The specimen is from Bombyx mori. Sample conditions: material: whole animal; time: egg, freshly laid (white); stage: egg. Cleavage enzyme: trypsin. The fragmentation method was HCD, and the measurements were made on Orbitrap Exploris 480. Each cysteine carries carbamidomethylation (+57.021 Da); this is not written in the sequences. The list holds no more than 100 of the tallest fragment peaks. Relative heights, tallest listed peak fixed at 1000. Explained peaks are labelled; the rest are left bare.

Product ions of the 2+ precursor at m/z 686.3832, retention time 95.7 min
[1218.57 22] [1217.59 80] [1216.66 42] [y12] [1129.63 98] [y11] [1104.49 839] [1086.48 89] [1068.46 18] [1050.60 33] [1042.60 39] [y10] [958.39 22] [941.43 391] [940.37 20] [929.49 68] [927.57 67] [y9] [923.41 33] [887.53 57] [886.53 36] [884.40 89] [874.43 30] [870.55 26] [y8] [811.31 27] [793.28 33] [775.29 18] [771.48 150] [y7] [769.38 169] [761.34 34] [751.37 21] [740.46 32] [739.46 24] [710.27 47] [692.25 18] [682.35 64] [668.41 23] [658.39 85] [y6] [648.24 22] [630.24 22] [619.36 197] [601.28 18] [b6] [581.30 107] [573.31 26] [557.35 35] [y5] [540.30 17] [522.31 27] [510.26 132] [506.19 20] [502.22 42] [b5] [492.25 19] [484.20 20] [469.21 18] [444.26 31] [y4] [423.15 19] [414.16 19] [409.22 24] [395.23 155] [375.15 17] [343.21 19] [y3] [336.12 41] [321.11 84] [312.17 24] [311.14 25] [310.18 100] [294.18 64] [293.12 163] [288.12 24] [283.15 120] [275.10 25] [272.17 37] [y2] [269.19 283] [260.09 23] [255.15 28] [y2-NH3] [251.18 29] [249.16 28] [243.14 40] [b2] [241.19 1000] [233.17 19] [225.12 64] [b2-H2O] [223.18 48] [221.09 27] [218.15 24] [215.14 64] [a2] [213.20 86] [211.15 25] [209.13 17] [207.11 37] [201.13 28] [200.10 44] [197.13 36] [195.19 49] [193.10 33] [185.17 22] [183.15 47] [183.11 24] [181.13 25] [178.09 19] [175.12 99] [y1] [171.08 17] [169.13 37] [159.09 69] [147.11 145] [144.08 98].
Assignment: [+42.0106]-LSSDGVLTITAPR, probability 0.40
Precursor neutral mass: 1370.752 Da